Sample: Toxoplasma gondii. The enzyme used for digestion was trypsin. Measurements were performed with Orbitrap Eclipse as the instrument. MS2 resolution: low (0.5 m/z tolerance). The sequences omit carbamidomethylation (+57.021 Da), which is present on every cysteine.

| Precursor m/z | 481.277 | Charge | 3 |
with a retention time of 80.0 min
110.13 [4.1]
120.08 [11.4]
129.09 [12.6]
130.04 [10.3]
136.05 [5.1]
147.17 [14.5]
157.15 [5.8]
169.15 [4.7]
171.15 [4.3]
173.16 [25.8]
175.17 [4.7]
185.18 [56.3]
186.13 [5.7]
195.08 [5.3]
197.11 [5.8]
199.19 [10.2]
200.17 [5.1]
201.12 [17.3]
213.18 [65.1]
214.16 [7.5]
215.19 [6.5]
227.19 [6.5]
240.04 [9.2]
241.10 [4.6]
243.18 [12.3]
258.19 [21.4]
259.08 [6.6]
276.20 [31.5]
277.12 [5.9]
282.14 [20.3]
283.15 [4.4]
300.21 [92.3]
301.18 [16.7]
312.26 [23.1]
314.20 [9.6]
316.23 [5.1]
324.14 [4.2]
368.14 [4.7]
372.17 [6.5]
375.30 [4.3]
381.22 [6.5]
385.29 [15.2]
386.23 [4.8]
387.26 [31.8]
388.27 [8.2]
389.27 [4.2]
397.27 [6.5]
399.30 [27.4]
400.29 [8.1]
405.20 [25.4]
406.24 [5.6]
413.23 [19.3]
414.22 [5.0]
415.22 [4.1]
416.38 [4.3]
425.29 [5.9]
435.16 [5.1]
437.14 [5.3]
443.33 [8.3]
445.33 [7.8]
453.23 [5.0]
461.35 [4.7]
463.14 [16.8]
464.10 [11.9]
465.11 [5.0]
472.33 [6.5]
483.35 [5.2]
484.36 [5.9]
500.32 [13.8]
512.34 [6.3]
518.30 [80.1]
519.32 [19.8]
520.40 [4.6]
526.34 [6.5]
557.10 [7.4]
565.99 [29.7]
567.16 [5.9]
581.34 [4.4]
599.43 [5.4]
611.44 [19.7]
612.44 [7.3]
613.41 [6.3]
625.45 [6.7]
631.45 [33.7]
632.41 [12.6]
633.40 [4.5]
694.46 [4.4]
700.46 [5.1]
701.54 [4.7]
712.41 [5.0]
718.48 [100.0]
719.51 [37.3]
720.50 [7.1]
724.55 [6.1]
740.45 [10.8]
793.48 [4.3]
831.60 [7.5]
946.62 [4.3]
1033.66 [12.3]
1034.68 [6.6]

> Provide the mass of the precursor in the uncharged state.
Applying (m/z − 1.00728) × 3 yields 1440.809 Da.

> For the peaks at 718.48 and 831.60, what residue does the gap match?
A gap of 113.12 fits leucine or isoleucine (L/I), residue mass 113.08.

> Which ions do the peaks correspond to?
147.17,y1
276.20,y2
405.20,y3
518.30,y4
631.45,y5
718.48,y6
831.60,y7
416.38,y7^2
946.62,y8
1033.66,y9
565.99,y10^2
213.18,b2
312.26,b3
611.44,b6
724.55,b7
463.14,b9^2
129.09,y1-H2O
258.19,y2-H2O
387.26,y3-H2O
500.32,y4-H2O
793.48,b8-H2O
185.18,a2
388.27,y3-H2O+i
612.44,b6+i
632.41,y5+i
719.51,y6+i
1034.68,y9+i

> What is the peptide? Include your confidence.
LVVPSDISLLEEK
Estimated confidence: almost certain
Alternative assignments: none close

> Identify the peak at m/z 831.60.
The peak at m/z 831.60 belongs to y7, i.e. the last 7 residues (ISLLEEK), charge 1+.

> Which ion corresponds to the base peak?
The ion at m/z 718.48 is y6, corresponding to the last 6 residues (SLLEEK), charge 1+.